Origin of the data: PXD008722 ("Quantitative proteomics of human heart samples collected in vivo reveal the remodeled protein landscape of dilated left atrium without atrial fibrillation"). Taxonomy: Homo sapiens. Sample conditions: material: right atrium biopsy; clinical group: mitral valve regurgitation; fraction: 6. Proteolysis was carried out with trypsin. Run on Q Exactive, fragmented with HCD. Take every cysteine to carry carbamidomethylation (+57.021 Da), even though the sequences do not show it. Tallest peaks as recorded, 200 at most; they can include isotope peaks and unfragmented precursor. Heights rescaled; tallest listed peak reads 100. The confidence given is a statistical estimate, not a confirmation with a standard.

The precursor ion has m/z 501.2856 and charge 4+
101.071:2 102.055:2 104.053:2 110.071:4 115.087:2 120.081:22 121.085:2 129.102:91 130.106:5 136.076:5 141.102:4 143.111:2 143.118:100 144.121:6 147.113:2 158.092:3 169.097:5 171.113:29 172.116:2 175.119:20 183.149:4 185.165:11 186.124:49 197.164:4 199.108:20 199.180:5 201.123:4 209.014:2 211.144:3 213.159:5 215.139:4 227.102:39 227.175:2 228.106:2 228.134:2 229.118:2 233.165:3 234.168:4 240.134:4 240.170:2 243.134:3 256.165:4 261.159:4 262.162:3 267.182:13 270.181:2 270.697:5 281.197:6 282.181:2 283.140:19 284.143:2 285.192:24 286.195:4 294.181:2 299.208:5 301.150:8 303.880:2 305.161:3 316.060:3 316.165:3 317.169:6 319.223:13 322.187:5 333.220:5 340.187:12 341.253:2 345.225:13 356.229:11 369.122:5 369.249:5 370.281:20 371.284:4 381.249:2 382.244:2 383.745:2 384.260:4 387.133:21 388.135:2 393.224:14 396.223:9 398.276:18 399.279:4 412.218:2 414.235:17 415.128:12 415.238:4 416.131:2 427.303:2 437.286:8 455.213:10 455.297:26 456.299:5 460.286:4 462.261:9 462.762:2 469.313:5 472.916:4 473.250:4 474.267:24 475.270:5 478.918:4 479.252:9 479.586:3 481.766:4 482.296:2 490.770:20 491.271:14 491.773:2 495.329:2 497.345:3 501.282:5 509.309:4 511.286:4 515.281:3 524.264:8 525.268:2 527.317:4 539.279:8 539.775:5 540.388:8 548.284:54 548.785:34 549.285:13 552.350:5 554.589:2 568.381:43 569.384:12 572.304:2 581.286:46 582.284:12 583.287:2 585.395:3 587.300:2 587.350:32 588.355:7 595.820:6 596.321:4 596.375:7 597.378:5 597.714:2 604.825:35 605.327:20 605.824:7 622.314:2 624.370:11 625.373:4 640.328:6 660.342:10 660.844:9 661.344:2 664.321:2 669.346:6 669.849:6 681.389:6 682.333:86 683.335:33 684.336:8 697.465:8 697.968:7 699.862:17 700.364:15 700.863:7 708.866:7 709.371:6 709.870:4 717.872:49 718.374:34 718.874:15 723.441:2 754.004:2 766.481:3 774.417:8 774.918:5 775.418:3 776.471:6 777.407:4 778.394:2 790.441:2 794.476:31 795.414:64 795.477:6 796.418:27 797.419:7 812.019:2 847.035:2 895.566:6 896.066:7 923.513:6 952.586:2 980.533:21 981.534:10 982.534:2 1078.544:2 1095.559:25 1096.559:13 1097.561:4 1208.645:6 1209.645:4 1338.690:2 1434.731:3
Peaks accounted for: 175.119 -> y1 +R; 322.187 -> y2 +F; 393.224 -> y3 +A; 524.264 -> y4 +M; 581.286 -> y5 +G; 682.333 -> y6 +T; 795.414 -> y7 +L; 923.513 -> y8 +K; 462.261 -> y8^2+; 980.533 -> y9 +G; 490.770 -> y9^2+; 1095.559 -> y10 +N[Deamidated]; 548.284 -> y10^2+; 1208.645 -> y11 +L; 604.825 -> y11^2+; 669.346 -> y12^2+ +E; 1434.731 -> y13 +P; 717.872 -> y13^2+; 478.918 -> y13^3+; 774.417 -> y14^2+ +I; 171.113 -> b2 +AV; 228.134 -> b3 +G; 356.229 -> b4 +K; 455.297 -> b5 +V; 568.381 -> b6 +I; 333.220 -> b7^2+ +P; 794.476 -> b8 +E; 158.092 -> y1-NH3; 305.161 -> y2-NH3; 664.321 -> y6-H2O; 777.407 -> y7-H2O; 778.394 -> y7-NH3; 481.766 -> y9-H2O^2+; 539.279 -> y10-H2O^2+; 595.820 -> y11-H2O^2+; 660.342 -> y12-H2O^2+; 708.866 -> y13-H2O^2+; 437.286 -> b5-H2O; 776.471 -> b8-H2O; 143.118 -> a2; 427.303 -> a5; 540.388 -> a6; 766.481 -> a8; 501.282 -> parent^4+; 183.149 -> internal-IP-CO; 185.165 -> internal-VI-CO; 186.124 -> internal-GK; 199.108 -> internal-PE-CO; 201.123 -> internal-LN[Deamidated]-CO; 211.144 -> internal-IP; 213.159 -> internal-VI; 215.139 -> internal-LT; 227.102 -> internal-PE; 229.118 -> internal-LN[Deamidated]; 243.134 -> internal-EL; 285.192 -> internal-VGK; 299.208 -> internal-GKL; 301.150 -> internal-N[Deamidated]GK; 340.187 -> internal-IPE; 341.253 -> internal-KVI; 384.260 -> internal-VGKV; 398.276 -> internal-GKVI; 414.235 -> internal-LN[Deamidated]GK; 455.213 -> internal-PELN[Deamidated]; 640.328 -> internal-PELN[Deamidated]GK; 102.055 -> imm. E; 104.053 -> imm. M; 120.081 -> imm. F; 121.085 -> imm. F 13C; 144.121 -> a2 13C; 172.116 -> b2 13C; 228.106 -> internal-PE 13C; 286.195 -> internal-VGK 13C; 399.279 -> internal-GKVI 13C; 415.238 -> internal-LN[Deamidated]GK 13C; 456.299 -> b5 13C; 462.762 -> y8^2+ 13C; 491.271 -> y9^2+ 13C; 491.773 -> y9^2+ 13C2; 525.268 -> y4 13C; 548.785 -> y10^2+ 13C; 549.285 -> y10^2+ 13C2; 569.384 -> b6 13C; 582.284 -> y5 13C; 583.287 -> y5 13C2; 596.321 -> y11-H2O^2+ 13C; 605.327 -> y11^2+ 13C; 605.824 -> y11^2+ 13C2; 660.844 -> y12-H2O^2+ 13C; 661.344 -> y12-H2O^2+ 13C2; 669.849 -> y12^2+ 13C; 683.335 -> y6 13C; 684.336 -> y6 13C2; 709.371 -> y13-H2O^2+ 13C; 709.870 -> y13-H2O^2+ 13C2; 718.374 -> y13^2+ 13C; 718.874 -> y13^2+ 13C2; 774.918 -> y14^2+ 13C; 775.418 -> y14^2+ 13C2; 795.477 -> b8 13C; 796.418 -> y7 13C; 797.419 -> y7 13C2; 981.534 -> y9 13C; 982.534 -> y9 13C2; 1096.559 -> y10 13C; 1097.561 -> y10 13C2; 1209.645 -> y11 13C
Potential peptides:
1. AVGKVIPELN[Deamidated]GKLTGMAFR: almost certain, 99%
Mods: deamidation on N10 | Elemental formula: C90H152N24O25S | Theoretical neutral mass: 2001.1081 Da | Mass error: +2.6 ppm | Explained intensity: 71% | Bonds covered: 17 of 18 | Source protein: Glyceraldehyde-3-phosphate dehydrogenase (GAPDH, P04406) | Location: 216-234 | Species: Homo sapiens